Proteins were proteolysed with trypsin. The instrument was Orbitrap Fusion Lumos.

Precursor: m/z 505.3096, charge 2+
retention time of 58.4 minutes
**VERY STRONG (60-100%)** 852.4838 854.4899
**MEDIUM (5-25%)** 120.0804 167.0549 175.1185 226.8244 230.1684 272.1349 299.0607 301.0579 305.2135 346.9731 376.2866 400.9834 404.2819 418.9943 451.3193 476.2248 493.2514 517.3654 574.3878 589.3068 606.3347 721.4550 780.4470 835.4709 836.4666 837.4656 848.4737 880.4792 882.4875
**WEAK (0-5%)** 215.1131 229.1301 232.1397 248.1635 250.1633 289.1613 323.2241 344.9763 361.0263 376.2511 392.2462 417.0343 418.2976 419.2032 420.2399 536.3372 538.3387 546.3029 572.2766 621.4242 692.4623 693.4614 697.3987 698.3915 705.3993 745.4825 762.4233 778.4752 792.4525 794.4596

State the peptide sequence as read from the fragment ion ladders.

The precursor m/z of 505.3096 at charge 2+ translates to a neutral mass of 1008.605 Da.

Take water plus a proton (19.018) as the start and read the y series from the C-terminus:
y1 175.1185: +156.1007 = R
y2 232.1397: +57.0212 = G
y3 289.1613: +57.0216 = G
y5 493.2514: +204.0901 = a gap consistent with F + G
y6 606.3347: +113.0833 = L/I
What remains between the final y ion and the whole peptide (MH+)? 403.28 = V with the terminal +304.21

b series read N-terminus first; origin at a proton (1.007):
b1 404.2819: +403.2746 = V with the terminal +304.21
b2 517.3654: +113.0835 = L/I
b3 574.3878: +57.0224 = G
b4 721.4550: +147.0672 = F
b5 778.4752: +57.0202 = G
Last b ion to MH+ minus water: 213.13 = a gap consistent with G + R, or N + V

Match: [TMTpro]-VIGFGGR, calculated mass 1008.604 Da. The mass differences alone cannot distinguish L from I.

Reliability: 99%
Labelled peaks:
- y1, 175.12
- y2, 232.14
- y3, 289.16
- y5, 493.25
- y6, 606.33
- b1, 404.28
- b2, 517.37
- b3, 574.39
- b4, 721.46
- b5, 778.48
- y2-NH3, 215.11
- y3-NH3, 272.13
- y4-NH3, 419.20
- y5-NH3, 476.22
- y6-NH3, 589.31
- a1, 376.29
- a4, 693.46
- imm(F), 120.08
- tag ion, 305.21